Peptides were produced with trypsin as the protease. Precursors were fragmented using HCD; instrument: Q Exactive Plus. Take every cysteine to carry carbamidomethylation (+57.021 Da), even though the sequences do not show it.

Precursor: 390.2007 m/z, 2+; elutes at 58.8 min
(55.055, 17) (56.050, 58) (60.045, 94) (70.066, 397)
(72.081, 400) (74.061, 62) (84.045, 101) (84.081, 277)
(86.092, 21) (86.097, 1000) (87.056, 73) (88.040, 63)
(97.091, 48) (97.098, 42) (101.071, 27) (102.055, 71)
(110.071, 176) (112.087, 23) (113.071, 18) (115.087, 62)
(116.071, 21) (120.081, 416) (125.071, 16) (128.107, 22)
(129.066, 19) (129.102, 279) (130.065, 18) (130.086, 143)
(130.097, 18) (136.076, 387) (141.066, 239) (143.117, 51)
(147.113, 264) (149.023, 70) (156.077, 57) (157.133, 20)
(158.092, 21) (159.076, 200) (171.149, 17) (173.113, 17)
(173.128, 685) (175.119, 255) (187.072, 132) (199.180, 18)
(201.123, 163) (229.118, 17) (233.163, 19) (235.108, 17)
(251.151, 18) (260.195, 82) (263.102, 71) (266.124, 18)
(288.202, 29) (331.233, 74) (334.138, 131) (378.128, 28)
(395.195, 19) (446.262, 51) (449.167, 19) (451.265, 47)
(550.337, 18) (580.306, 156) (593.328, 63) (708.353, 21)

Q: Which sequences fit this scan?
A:
  GEFDALK, probability 0.95

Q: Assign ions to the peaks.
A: 84.045 = imm. E-H2O | 84.081 = imm. K-NH3 | 86.097 = imm. L/I | 88.040 = imm. D | 102.055 = imm. E | 120.081 = imm. F | 129.102 = y1-H2O | 130.086 = y1-NH3 | 147.113 = y1 | 159.076 = a2 | 187.072 = b2 | 260.195 = y2 | 331.233 = y3 | 334.138 = b3 | 446.262 = y4 | 449.167 = b4 | 593.328 = y5